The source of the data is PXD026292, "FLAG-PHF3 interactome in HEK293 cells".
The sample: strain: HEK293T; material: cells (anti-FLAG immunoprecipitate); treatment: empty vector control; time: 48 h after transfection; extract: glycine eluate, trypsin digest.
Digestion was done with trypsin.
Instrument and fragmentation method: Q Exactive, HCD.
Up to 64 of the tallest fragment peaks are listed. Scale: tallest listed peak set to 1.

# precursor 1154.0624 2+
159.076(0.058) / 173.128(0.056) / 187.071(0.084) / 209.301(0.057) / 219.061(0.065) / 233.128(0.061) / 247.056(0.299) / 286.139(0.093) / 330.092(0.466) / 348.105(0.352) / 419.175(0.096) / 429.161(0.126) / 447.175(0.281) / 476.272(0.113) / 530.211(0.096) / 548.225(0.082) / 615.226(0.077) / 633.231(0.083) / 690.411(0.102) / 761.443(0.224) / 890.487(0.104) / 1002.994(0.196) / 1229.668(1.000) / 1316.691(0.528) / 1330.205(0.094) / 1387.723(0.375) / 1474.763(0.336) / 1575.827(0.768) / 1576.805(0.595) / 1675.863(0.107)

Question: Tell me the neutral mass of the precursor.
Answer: A neutral mass of 2306.110 Da follows from (m/z − 1.00728) × 2.

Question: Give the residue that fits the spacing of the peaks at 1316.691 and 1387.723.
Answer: They sit 71.032 apart, and that matches alanine (A) (residue mass 71.037).

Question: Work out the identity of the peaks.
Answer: y4 (476.272); y6 +TL (690.411); y7 +A (761.443); y8 +E (890.487); y11 +PLE (1229.668); y12 +S (1316.691); y13 +A (1387.723); y14 +S (1474.763); y15 +T (1575.827); b2 +GE (187.071); b3 +V (286.139); b6 +PC(mmts)T (633.231); y19-NH3++ (1002.994); b6-H2O (615.226); a2 (159.076); internal PC(mmts)-CO (219.061); internal PC(mmts) (247.056); internal PC(mmts)T-H2O (330.092); internal PC(mmts)T (348.105); internal VPC(mmts)T (447.175)

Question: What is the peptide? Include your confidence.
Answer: GEVPC(mmts)TVTSASPLEEATLSELK [0.99]

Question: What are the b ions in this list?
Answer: b2, b3 and b6.